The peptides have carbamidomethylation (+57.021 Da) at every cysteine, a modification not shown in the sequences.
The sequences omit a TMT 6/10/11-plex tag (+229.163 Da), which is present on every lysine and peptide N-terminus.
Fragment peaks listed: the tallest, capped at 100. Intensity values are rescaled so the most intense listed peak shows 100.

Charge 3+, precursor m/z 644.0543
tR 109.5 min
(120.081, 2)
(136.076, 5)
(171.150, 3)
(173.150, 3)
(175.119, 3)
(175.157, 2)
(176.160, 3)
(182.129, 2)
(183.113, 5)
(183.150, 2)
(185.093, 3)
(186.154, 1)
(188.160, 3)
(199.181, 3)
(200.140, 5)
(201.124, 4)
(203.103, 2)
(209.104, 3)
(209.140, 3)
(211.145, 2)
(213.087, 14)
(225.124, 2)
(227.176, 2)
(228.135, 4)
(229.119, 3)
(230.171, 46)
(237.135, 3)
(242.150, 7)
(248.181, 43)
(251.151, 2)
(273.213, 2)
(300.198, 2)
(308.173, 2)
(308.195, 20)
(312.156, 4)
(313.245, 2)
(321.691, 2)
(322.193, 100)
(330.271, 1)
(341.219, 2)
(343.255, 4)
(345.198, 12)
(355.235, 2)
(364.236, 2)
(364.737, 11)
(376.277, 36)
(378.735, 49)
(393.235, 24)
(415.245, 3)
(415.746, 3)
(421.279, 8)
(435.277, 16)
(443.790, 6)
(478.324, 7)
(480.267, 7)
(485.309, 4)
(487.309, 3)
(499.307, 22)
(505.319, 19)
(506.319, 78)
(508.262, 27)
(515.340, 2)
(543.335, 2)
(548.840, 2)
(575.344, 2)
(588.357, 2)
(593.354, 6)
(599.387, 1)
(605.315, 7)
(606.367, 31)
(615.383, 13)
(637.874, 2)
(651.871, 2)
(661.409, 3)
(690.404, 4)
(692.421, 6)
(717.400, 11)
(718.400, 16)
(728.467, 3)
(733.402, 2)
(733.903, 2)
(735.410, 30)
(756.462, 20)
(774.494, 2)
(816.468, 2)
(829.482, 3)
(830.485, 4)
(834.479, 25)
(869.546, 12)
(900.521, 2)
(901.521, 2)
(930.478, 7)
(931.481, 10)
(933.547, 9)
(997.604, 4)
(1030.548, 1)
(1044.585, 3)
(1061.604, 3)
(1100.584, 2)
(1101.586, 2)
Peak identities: {"y1 +K": 376.277, "y2 +E": 505.319, "y3 +T": 606.367, "y4 +E": 735.410, "y5 +V": 834.479, "y6 +V": 933.547, "y7 +Q": 1061.604, "b1 +Y": 393.235, "b2 +L": 506.319, "b3++ +H": 322.193, "b4 +L": 756.462, "b4++": 378.735, "b5 +L": 869.546, "b5++": 435.277, "b6 +Q": 997.604, "b6++": 499.307, "b7++ +V": 548.840, "y2-H2O": 487.309, "y3-H2O": 588.357, "y4-H2O": 717.400, "y5-H2O": 816.468, "y7-NH3": 1044.585, "a2": 478.324, "a3": 615.383, "a4": 728.467, "internal LL-CO": 199.181, "internal QV-CO": 200.140, "internal VE-CO": 201.124, "internal LL": 227.176, "internal QV": 228.135, "internal VE": 229.119, "internal LQ": 242.150, "internal LH": 251.151, "internal LQV": 341.219, "internal LLQ": 355.235, "internal LHL": 364.236, "Imm-Y": 136.076, "tag ion": 230.171}
Ranked matches:
1) YLHLLQVVETEK (secure, 99%)
Modified residues: only the fixed ones
Chemical formula: C84[13C]8H150N18[15N]2O24
Explained intensity: 66%
Bond coverage: 11 of 11
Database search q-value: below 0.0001
Species: Mus musculus

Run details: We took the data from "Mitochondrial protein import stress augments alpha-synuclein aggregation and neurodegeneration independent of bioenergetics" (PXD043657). Taxon: Mus musculus. Sample conditions: material: spinal cord, Triton X-100 insoluble fraction; extract: 0.5% Triton X-100 insoluble fraction. Enzyme used for proteolysis: trypsin. Instrument of acquisition: Orbitrap Fusion Lumos.